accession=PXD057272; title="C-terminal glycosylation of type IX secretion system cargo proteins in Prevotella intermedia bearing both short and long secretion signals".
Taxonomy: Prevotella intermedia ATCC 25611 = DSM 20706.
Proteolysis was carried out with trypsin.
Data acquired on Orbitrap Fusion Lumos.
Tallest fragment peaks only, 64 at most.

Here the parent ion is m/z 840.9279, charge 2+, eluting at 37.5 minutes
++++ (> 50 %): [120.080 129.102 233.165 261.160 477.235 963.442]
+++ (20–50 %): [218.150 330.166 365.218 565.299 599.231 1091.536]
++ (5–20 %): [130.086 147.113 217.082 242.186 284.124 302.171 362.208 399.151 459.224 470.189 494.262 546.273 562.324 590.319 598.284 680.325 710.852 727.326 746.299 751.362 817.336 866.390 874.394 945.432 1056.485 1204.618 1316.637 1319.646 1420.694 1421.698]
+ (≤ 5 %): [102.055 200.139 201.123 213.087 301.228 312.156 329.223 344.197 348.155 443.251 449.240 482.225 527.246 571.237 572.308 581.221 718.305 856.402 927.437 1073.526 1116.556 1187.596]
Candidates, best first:
  FITDIKPDADAEFAK - very strong
Monoisotopic mass: 1679.8407 Da
Precursor error: +0.4 ppm
Share of listed intensity explained: 91%
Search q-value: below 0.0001
Annotated peaks:
y1 +K 147.113
y2 +A 218.150
y3 +F 365.218
y4 +E 494.262
y5 +A 565.299
y6 +D 680.325
y7 +A 751.362
y8 +D 866.390
y9 +P 963.442
y9++ 482.225
y10 +K 1091.536
y10++ 546.273
y11 +I 1204.618
y12 +D 1319.646
y13 +T 1420.694
y13++ 710.852
b2 +FI 261.160
b3 +T 362.208
b4 +D 477.235
b5 +I 590.319
b10 1116.556
b11 +A 1187.596
b12 +E 1316.637
y1-H2O 129.102
y1-NH3 130.086
y2-H2O 200.139
y2-NH3 201.123
y9-H2O 945.432
y10-H2O 1073.526
b3-H2O 344.197
b4-H2O 459.224
b5-H2O 572.308
a2 233.165
a4 449.240
a5 562.324
PD internal 213.087
TD internal 217.082
IK internal 242.186
PDA internal 284.124
ITD-H2O internal 312.156
ITD internal 330.166
AEF internal 348.155
PDAD internal 399.151
ITDI internal 443.251
PDADA internal 470.189
PDADAE internal 599.231
immonium E 102.055
immonium F 120.080
y13 isotope 1421.698